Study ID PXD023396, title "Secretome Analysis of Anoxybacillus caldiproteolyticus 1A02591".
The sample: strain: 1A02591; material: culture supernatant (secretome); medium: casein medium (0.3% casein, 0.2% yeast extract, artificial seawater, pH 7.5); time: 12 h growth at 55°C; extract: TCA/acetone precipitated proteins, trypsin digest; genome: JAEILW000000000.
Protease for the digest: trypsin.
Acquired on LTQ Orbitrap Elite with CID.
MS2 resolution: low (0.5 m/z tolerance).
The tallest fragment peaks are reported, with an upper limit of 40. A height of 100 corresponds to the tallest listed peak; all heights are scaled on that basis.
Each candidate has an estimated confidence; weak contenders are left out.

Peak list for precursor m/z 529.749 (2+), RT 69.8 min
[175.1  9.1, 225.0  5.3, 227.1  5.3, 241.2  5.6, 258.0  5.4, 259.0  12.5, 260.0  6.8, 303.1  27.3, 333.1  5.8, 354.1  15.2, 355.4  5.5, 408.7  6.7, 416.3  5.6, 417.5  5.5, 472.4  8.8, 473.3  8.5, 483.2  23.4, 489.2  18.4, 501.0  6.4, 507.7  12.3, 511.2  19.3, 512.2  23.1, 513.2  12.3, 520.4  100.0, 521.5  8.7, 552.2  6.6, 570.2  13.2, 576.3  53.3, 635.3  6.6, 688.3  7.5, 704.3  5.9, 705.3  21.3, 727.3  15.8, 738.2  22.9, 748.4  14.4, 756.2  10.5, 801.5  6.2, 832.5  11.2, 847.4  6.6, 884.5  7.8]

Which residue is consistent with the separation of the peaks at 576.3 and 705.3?
The gap is 129.0, which matches glutamate (E), residue mass 129.0.

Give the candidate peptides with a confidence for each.
- (pyro)-QLEESWQR (very strong, 99%)

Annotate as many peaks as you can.
520.4: p-H2O(2+)
576.3: y4
303.1: y2
483.2: b4
738.2: b6-H2O
705.3: y5
489.2: y3
354.1: b3
570.2: b5
756.2: b6
175.1: y1
688.3: y5-NH3
408.7: y6-H2O(2+)
552.2: b5-H2O
225.0: b2

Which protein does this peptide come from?
Isocitrate lyase (HNR31_001611, A0A7W0BYS1), residues 9 to 16.

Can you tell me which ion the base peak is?
It is p-H2O(2+) at m/z 520.4: the whole peptide after loss of water.